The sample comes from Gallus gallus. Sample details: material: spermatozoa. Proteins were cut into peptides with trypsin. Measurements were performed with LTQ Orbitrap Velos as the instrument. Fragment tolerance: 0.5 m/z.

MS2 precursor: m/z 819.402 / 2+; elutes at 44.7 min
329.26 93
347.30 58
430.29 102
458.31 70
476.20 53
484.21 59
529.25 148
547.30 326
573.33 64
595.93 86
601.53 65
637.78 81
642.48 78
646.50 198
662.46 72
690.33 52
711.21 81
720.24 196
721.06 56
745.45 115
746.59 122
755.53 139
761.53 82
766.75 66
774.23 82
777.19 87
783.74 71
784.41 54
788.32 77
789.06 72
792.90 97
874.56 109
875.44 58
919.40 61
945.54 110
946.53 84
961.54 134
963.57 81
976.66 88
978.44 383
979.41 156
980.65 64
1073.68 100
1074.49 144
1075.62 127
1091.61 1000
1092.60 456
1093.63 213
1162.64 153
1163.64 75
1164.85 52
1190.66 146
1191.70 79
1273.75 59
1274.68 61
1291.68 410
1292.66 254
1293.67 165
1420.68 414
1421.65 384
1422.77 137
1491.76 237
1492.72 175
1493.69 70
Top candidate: AGAFTVIC[Carbamidomethyl]RDAEEAK
Conf.: 99%
Calculated mass: 1636.7879 Da
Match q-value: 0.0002
Protein match: Aspartate aminotransferase, mitochondrial (GOT2, P00508)
Protein's organism: Gallus gallus
Precursor neutral mass: 1636.789 Da
Order not shown by the fragments: A1-G2, C8-R9, D10-A11
Peaks accounted for: 329.26 b4-H2O or y3-H2O, 430.29 b5-H2O, 458.31 y4-H2O, 476.20 y4, 529.25 b6-H2O or y5-H2O, 547.30 y5 or b6, 595.93 y10²⁺, 642.48 b7-H2O, 646.50 y11²⁺ or b12²⁺, 662.46 y6, 720.24 y12²⁺, 746.59 b14²⁺ or y13-H2O²⁺, 755.53 y13²⁺, 961.54 y8-NH3, 976.66 b9, 978.44 y8, 979.41 y8 13C, 1073.68 b10-H2O, 1074.49 b10-NH3 or y9-NH3, 1091.61 y9, 1092.60 y9 13C, 1162.64 b11, 1163.64 b11 13C, 1190.66 y10, 1191.70 y10 13C, 1291.68 y11, 1292.66 y11 13C, 1420.68 b13, 1421.65 b13 13C, 1491.76 b14, 1492.72 b14 13C